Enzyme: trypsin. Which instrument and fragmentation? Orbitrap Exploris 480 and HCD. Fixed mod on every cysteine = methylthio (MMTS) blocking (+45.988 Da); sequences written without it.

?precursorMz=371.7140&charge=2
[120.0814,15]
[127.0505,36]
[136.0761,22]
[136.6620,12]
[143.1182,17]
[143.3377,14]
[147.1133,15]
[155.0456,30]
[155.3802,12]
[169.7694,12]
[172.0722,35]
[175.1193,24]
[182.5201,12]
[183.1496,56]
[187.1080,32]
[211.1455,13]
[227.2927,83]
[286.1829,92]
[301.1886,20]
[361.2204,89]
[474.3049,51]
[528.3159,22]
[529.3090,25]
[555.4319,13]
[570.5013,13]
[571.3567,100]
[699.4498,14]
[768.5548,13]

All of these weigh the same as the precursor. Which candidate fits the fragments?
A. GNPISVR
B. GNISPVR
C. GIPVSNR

Candidate A: GNPISVR. Ion types: b and y; matched: 6 for A, 4 for B and 1 for C.

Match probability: 0.90
Fragment ions:
mz,ion
155.05,b2-NH3
172.07,b2
175.12,y1
183.15,int. PI-CO
187.11,int. SV
211.15,int. PI
286.18,y5++
361.22,y3
474.30,y4
571.36,y5